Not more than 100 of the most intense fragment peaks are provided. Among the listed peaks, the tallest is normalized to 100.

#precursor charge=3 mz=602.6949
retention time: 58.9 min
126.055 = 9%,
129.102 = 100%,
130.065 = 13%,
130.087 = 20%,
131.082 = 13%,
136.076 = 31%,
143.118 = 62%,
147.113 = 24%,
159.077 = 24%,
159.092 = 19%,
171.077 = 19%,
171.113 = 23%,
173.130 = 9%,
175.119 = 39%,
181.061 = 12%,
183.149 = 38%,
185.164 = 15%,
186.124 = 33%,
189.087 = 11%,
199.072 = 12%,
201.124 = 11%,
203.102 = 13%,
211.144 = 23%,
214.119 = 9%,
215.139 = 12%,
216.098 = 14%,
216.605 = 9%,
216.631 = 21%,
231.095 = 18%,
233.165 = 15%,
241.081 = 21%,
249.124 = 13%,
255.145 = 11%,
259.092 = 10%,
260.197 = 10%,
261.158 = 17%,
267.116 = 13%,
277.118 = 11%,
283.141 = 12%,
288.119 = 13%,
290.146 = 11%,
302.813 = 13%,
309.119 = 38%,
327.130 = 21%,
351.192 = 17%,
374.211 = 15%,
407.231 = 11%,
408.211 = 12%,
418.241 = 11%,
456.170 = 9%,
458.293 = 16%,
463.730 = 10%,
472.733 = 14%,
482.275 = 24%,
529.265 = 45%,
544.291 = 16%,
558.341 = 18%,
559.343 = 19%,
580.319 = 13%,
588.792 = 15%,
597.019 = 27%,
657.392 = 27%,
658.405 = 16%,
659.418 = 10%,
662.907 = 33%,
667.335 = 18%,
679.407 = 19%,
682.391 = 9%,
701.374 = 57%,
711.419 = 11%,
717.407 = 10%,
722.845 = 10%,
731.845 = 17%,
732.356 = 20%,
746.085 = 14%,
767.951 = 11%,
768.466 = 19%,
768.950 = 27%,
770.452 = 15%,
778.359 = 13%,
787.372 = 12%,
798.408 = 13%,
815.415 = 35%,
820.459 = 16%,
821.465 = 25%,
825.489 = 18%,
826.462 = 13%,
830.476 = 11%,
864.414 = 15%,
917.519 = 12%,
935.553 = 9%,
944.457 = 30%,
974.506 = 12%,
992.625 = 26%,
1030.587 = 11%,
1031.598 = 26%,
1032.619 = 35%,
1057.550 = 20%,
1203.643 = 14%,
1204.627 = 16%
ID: RIPDSIISRGVQVLPR
Conf.: 0.90
PTMs: none
Chemical formula: C79H140N26O22
Mass error: -0.4 ppm
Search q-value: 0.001
Taxon: Mus musculus
Observed mass: 1805.063 Da
Interpreted peaks: y1 (175.12), y7 (768.47), y12 2+ (662.91), y14 2+ (768.95), y15 2+ (825.49), b4 (482.28), b6 (682.39), b13 2+ (711.42), b14 2+ (767.95), y2-NH3 (255.15), precursor-NH3 3+ (597.02)

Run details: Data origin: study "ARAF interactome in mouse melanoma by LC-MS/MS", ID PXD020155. The sample comes from Mus musculus. Conditions of this sample: strain: NRAS-mutated mouse melanoma cells; material: cultured melanoma cells; medium: HAM F-12 with 10% fetal bovine serum; extract: anti-ARAF immunoprecipitation, on-bead tryptic digest. Protease used: trypsin. Precursors were fragmented using HCD; instrument: Q Exactive HF-X.